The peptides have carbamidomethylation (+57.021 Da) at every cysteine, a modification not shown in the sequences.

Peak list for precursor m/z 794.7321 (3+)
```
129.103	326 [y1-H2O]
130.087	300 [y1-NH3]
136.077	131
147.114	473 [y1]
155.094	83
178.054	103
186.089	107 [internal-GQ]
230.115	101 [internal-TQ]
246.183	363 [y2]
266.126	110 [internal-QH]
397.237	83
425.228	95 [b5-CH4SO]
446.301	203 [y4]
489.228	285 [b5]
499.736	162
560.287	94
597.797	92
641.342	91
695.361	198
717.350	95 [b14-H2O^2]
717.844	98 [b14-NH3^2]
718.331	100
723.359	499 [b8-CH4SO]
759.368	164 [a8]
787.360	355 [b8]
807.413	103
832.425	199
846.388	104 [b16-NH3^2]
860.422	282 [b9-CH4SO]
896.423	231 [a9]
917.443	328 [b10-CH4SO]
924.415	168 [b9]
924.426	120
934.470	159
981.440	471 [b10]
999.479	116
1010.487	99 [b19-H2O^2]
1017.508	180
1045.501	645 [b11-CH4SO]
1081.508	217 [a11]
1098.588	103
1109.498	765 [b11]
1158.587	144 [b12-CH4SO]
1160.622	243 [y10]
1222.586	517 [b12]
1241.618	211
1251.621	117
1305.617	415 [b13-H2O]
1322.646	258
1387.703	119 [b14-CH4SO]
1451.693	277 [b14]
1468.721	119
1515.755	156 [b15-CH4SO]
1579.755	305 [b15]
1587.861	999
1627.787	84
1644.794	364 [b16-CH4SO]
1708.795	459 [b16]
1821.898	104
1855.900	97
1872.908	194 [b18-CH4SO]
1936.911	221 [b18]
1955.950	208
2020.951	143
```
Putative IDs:
* RGAGM(ox)P(ox)GQHGQITQQELDTVVK: favoured, 70%

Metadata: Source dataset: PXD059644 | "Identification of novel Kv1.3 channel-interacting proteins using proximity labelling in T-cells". Source organism: Homo sapiens. Sample details: strain: Jurkat clone E6-1; material: cells; medium: RPMI-1640 with 10% FBS. The protease used was trypsin. Measurements were performed with Q Exactive as the instrument. The software merged each recognised isotope cluster into one peak at charge 1.